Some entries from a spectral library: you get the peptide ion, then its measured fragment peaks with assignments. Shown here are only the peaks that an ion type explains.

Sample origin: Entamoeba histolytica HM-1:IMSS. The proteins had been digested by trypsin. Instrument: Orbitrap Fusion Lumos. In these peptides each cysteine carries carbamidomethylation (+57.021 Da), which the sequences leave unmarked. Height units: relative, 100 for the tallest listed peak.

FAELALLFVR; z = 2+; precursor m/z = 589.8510
175.119	24	y1
185.129	6	int. LA
191.118	71	a2
199.181	5	int. LL-CO
201.087	13	int. AE
215.139	13	int. EL-CO
219.113	80	b2
227.175	5	int. LL
243.134	7	int. EL
257.161	5	y2-NH3
274.188	5	y2
298.212	5	int. LAL
314.171	12	int. AEL
320.160	4	a3
348.155	39	b3
385.208	5	int. AELA
404.231	6	y3-NH3
421.256	23	y3
433.245	4	a4
461.239	4	b4
504.279	4	a5
517.313	4	y4-NH3
532.276	5	b5
534.339	36	y4
647.422	60	y5
718.460	100	y6
831.543	62	y7
942.575	6	y8-H2O
960.586	66	y8
1031.622	25	y9
Reliability: secure

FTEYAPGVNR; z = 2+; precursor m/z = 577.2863
120.081	57	imm F
136.076	26	imm Y
175.119	10	y1
203.103	5	int. TE-CO
213.087	4	int. TE-H2O
221.129	28	a2
231.098	11	int. TE
231.113	35	b2-H2O
249.124	18	b2
265.119	7	int. EY-CO
271.656	14	y5^2+
293.114	5	int. EY
360.155	17	b3-H2O
378.166	7	b3
394.162	7	int. TEY
445.251	6	y4
525.278	10	y5-NH3
542.304	100	y5
613.341	43	y6
776.404	55	y7
887.438	6	y8-H2O
905.447	51	y8
1006.494	10	y9
Reliability: secure

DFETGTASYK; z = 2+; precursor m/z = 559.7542
120.081	33	imm F
129.102	34	y1-H2O
130.086	8	y1-NH3
136.076	39	imm Y
147.113	23	y1
155.082	5	int. TA-H2O
173.092	4	int. TA
235.108	100	a2
263.103	21	b2
310.176	8	y2
392.146	3	b3
397.210	10	y3
468.246	7	y4
569.295	4	y5
626.315	18	y6
709.347	4	y7-H2O
727.361	29	y7
838.394	13	y8-H2O
856.404	25	y8
Reliability: secure

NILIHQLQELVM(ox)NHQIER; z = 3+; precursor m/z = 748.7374
175.119	27	y1
200.139	100	a2
228.134	94	b2
341.218	50	b3
342.201	14	int. ELV
379.209	15	int. IHQ
417.245	11	y3
545.305	25	y4
682.363	15	y5
796.404	24	y6
827.424	12	y13^2+
863.951	17	y14-CH4SO^2+
864.455	23	y14-CH4SO^2+ isotope
895.952	30	y14^2+
943.440	22	y7
978.513	19	y8-CH4SO
1042.511	16	y8
1089.607	15	b9
1202.691	12	b10
Reliability: secure

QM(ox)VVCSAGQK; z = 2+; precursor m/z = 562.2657
129.102	30	y1-H2O
130.086	15	y1-NH3
133.043	5	imm C(cam)
147.113	22	y1
186.087	4	int. GQ
212.103	4	b2-CH4SO
248.070	3	int. CS
257.161	6	y2-H2O
258.091	10	b2-H2O
258.145	9	y2-NH3
259.075	90	b2-NH3
260.106	5	int. VC
275.172	5	y2
276.101	18	b2
315.167	3	y3-NH3
332.193	27	y3
344.156	4	int. SAGQ
357.159	5	b3-H2O
358.143	46	b3-NH3
375.167	4	b3
376.128	3	int. CSAG
403.230	13	y4
456.228	7	b4-H2O
457.211	11	b4-NH3
490.262	33	y5
553.260	65	parent-H2O^2+
632.280	3	y6-H2O
633.265	12	y6-NH3
650.292	100	y6
703.293	5	b6-H2O
732.333	5	y7-NH3
749.360	78	y7
774.328	5	b7-H2O
831.342	4	b8-H2O
848.428	62	y8
931.462	5	y9-CH4SO
959.405	4	b9-H2O
995.463	4	y9
Reliability: secure